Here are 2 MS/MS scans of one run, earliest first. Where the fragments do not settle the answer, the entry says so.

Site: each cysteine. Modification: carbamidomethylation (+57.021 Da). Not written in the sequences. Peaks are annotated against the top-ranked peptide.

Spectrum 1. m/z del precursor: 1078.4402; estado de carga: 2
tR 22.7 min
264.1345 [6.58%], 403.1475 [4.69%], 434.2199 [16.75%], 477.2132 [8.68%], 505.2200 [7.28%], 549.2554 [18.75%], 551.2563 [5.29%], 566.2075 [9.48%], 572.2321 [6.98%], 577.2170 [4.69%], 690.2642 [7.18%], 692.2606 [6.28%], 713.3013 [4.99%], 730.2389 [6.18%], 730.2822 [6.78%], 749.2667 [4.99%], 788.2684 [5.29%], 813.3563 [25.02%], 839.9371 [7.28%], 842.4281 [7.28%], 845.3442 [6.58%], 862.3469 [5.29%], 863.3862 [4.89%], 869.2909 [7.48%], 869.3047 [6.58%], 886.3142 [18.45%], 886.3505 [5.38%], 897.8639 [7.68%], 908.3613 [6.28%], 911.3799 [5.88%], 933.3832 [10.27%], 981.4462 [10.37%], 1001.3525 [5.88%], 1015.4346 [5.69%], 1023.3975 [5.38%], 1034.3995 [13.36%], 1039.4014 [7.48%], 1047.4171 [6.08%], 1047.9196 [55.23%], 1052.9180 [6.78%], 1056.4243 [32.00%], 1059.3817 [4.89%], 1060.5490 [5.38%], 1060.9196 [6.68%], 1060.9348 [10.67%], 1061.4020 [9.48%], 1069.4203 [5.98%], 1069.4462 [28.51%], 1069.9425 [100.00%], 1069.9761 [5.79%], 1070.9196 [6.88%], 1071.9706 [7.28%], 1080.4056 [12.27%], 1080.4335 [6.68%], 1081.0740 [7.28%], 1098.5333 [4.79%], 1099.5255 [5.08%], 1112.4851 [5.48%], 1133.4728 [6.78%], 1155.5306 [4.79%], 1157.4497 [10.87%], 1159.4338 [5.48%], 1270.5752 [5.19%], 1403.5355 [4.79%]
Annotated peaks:
- y4, 434.2199
- y5, 549.2554
- y7, 813.3563
- y10, 1155.5306
- y11, 1270.5752
- b4, 477.2132
- b6, 730.2389
- b8, 886.3142
- b9, 1001.3525
- b11, 1157.4497
- y8-H2O, 981.4462
- b8-NH3, 869.3047
- a2, 264.1345
- precursor-H2O^2, 1069.4462
- precursor-NH3^2, 1069.9425
- internal DDAT, 403.1475
Proposed peptide: QYANDNGVDGVWTYDDATK with an aluminium ion in place of three protons (+23.958 Da); the site is not settled - 0.40 / something unlisted - 0.60
Neutral mass: 2154.866 Da

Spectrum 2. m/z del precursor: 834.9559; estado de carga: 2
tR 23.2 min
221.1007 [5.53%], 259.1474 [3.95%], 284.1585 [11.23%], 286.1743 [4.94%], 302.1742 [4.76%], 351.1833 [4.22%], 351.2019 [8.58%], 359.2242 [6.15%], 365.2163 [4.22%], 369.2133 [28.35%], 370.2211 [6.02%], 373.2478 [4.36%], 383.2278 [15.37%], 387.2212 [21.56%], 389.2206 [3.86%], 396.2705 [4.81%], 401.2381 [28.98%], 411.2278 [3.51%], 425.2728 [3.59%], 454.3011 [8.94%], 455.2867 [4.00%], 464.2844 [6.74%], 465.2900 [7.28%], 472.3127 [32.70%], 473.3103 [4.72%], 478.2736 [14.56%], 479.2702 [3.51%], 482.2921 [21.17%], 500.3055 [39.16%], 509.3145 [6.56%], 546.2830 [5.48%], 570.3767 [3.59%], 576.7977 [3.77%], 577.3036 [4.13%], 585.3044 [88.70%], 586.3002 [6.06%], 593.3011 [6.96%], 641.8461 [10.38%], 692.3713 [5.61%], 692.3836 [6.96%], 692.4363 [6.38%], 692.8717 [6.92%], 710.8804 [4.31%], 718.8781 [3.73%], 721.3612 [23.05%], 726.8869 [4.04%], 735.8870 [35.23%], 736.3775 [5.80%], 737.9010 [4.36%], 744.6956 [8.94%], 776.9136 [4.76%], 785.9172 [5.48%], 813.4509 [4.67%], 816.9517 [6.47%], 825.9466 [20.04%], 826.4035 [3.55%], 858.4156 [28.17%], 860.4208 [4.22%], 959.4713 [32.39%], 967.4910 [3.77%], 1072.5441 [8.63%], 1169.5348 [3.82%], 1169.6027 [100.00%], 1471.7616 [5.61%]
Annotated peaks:
- y3, 478.2736
- y4, 593.3011
- y5, 721.3612
- y6, 858.4156
- y7, 959.4713
- y8, 1072.5441
- y9, 1169.6027
- y9^2, 585.3044
- y10^2, 641.8461
- y11^2, 692.3713
- y12^2, 735.8870
- b3, 286.1743
- b4, 387.2212
- b5, 500.3055
- y9-NH3^2, 576.7977
- y12-H2O^2, 726.8869
- y13-NH3^2, 776.9136
- b4-H2O, 369.2133
- b5-H2O, 482.2921
- b7-H2O, 692.4363
- a4, 359.2242
- a5, 472.3127
- precursor-H2O^2, 825.9466
- internal VSTL, 401.2381
- internal TLPI, 425.2728
- internal PITHQ, 577.3036
- y11^2 iso1, 692.8717
Proposed peptide: VVSTLPITHQDW[Trp->Kynurenin]LR - 0.85 / something unlisted - 0.15
Cleavages seen: 10 of 13; Neutral mass: 1667.897 Da

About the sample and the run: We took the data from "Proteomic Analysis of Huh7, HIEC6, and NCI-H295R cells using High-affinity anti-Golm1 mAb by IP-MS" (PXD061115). The sample was taken from Homo sapiens. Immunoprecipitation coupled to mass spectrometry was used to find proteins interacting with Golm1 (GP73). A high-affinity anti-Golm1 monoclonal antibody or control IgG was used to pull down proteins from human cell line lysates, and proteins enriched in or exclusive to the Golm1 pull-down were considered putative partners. The sample: strain: NCI-H295R; treatment: anti-Golm1 (GP73) antibody pull-down; extract: immunoprecipitation. Digestion: trypsin. Spectra from Bruker Daltonics timsTOF series.